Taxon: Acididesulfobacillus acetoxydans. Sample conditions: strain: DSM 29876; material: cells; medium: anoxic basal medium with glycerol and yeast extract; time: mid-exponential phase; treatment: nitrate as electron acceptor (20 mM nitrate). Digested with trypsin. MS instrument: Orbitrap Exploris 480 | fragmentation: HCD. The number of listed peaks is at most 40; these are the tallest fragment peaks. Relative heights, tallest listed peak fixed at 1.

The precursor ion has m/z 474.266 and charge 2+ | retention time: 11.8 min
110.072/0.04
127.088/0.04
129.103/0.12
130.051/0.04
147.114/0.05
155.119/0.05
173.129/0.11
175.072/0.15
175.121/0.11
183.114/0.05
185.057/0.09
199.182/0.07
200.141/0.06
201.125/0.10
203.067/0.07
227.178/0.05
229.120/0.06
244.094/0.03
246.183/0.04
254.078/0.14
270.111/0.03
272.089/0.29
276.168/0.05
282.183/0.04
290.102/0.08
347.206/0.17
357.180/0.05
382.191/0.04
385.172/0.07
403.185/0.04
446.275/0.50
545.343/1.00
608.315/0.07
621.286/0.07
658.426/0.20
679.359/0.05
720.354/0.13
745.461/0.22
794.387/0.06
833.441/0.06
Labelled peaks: {"175.121": "y1", "276.168": "y2", "347.206": "y3", "446.275": "y4", "545.343": "y5", "658.426": "y6", "745.461": "y7", "203.067": "b2", "290.102": "b3", "403.185": "b4", "185.057": "b2-18", "272.089": "b3-18", "385.172": "b4-18", "175.072": "a2", "173.129": "int. SI-28", "183.114": "int. SI-18", "201.125": "int. SI"}
Best match: DSSIVVATR
Estimated confidence: confident
Could also be: -
Modified residues: none | Elemental formula: C39H70N12O15 | Calculated monoisotopic mass: 946.5084 Da | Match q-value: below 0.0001 | Protein: Phosphate acyltransferase (plsX, A0A8S0X0R7) | Protein positions: 79-87 | Organism: Acididesulfobacillus acetoxydans | Observed mass: 946.517 Da | Order taken from the database: D1-S2